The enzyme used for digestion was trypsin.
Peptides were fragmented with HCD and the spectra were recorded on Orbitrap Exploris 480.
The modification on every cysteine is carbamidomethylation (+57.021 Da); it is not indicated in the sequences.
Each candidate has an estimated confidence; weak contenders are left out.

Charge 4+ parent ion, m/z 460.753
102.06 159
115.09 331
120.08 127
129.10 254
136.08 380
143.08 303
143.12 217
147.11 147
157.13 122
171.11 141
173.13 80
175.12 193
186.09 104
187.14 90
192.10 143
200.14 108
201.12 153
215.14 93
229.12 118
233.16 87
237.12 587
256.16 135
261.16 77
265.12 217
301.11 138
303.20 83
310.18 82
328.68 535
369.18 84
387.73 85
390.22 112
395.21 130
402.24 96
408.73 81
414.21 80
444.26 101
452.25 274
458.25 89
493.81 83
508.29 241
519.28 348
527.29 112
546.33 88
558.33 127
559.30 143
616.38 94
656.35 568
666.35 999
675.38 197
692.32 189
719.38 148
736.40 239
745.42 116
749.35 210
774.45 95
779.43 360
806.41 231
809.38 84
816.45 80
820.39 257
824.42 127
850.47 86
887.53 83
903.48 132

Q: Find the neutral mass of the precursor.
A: It is 1838.983 Da, since (m/z − 1.00728) × 4 gives that value.

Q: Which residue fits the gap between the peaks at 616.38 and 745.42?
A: Between the peaks lies a gap of 129.04, matching glutamate (E), for which the residue mass is 129.04.

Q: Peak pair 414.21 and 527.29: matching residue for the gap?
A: Spacing 113.08 -> leucine or isoleucine (L/I), residue mass 113.08.

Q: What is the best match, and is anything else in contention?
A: AADRIPAEISAEEIAKR
Confidence: very strong, 99%

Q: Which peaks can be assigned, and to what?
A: 115.09: a(2), 143.08: b(2), 452.25: y(8)^2+, 806.41: b(8)-18, 175.12: y(1), 102.06: imm. E, 903.48: y(8), 824.42: b(8), 745.42: y(6), 527.29: b(5), 616.38: y(5), 408.73: y(7)^2+, 816.45: y(7), 414.21: b(4)
Probable co-eluting peptide: AAIFSEVGK/2 at m/z 461.25, with 147.11: y(1), 256.16: b(3), 519.28: y(5), 666.35: y(6), 779.43: y(7), 850.47: y(8)